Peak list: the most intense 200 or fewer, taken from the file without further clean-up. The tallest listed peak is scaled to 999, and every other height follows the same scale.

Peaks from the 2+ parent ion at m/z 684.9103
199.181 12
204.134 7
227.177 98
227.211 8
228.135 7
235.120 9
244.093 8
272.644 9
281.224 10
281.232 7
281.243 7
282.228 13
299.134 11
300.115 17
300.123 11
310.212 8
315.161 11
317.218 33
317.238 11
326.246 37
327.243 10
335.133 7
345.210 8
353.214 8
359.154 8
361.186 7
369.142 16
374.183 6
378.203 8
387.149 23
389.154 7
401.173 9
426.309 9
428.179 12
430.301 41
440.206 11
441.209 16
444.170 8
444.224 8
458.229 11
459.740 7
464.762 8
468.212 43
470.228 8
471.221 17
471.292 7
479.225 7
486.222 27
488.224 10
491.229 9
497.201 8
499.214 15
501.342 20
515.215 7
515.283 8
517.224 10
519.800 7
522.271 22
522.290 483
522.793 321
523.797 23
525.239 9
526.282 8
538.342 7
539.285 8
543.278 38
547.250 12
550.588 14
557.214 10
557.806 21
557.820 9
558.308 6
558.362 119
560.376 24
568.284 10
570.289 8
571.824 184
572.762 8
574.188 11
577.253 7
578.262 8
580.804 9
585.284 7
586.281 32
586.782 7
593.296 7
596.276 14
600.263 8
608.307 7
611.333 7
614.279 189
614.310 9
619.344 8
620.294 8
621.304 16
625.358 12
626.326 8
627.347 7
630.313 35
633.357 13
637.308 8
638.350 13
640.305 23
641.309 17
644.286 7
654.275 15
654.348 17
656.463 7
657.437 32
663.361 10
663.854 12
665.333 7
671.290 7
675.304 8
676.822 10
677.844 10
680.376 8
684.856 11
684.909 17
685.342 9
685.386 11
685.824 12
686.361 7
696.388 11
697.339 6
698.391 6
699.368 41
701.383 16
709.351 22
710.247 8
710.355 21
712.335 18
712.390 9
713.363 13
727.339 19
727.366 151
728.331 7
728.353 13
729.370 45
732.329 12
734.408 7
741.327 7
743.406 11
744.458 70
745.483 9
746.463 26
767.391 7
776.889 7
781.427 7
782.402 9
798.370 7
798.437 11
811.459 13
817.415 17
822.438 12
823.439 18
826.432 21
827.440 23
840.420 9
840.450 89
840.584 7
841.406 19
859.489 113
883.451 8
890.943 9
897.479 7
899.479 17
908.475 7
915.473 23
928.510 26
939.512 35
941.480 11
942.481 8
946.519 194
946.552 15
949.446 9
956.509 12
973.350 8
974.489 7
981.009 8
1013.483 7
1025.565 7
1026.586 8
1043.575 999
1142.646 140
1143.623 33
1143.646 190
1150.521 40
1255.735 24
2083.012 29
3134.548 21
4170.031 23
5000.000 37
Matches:
* ILVPSDSVGAIIGK - near certain, 99%
Mods: none
Elemental formula: C62H109N15O19
Calculated mass: 1367.8024 Da
Precursor mass error: +2.7 ppm
Explained intensity: 58%
Bond coverage: 12 of 13
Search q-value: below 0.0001
Order taken from the database: G13-K14
Fragment annotation: a2 (199.181), y2 (204.134), b2 (227.177), internal-VGA (228.135), internal-LVP (310.212), y3 (317.218), b3 (326.246), internal-PSDS (387.149), y4 (430.301), y10-H2O++ (464.762), internal-PSDSV (486.222), y5 (501.342), y11++ (522.290), y11++ iso1 (522.793), y6 (558.362), y12++ (571.824), b6 (625.358), y7 (657.437), precursor++ (684.909), b7 (712.390), y8 (744.458), b8 (811.459), y9 (859.489), y10-H2O (928.510), b10 (939.512), y10 (946.519), y11-H2O (1025.565), y11 (1043.575), y12 (1142.646), y12 iso1 (1143.646), y13 (1255.735)

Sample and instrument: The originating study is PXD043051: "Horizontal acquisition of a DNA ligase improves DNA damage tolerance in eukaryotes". Sample source (organism): Adineta vaga. Sample conditions: material: whole animal soluble protein extract. Cleaved with trypsin. Acquisition instrument: timsTOF Pro.